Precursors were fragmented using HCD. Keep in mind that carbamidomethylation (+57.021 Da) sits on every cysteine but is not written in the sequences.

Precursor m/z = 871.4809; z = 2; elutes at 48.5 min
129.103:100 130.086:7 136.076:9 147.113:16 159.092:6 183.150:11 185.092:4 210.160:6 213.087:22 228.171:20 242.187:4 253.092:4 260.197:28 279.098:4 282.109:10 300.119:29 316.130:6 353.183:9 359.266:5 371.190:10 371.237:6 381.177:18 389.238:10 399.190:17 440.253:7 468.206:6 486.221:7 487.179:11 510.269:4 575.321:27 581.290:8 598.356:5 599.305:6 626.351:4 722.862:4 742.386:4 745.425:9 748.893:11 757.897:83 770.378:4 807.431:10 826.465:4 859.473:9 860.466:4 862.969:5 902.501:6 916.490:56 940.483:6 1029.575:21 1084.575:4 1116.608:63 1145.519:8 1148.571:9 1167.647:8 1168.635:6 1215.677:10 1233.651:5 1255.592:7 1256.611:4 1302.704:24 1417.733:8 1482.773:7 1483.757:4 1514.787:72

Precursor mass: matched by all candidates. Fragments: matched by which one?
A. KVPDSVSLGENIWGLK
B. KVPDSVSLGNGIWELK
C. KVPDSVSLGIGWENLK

B = KVPDSVSLGNGIWELK. The number of matched b and y ions is 17 for A, 21 for B and 17 for C.

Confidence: confident, 99%
Interpreted peaks: 147.113 is y1, 260.197 is y2, 389.238 is y3, 575.321 is y4, 745.425 is y6, 859.473 is y7, 916.490 is y8, 1029.575 is y9, 1116.608 is y10, 1215.677 is y11, 1302.704 is y12, 1417.733 is y13, 1514.787 is y14, 757.897 is y14 2+, 807.431 is y15 2+, 228.171 is b2, 440.253 is b4, 626.351 is b6, 826.465 is b8, 1167.647 is b12, 1482.773 is b14, 129.103 is y1-H2O, 130.086 is y1-NH3, 242.187 is y2-H2O, 748.893 is y14-H2O 2+, 210.160 is b2-H2O, 598.356 is a6, 862.969 is precursor-NH3 2+, 185.092 is internal PD-CO, 213.087 is internal PD, 282.109 is internal PDS-H2O, 300.119 is internal PDS, 316.130 is internal WE, 399.190 is internal VPDS, 486.221 is internal PDSVS, 599.305 is internal PDSVSL, 159.092 is imm(W)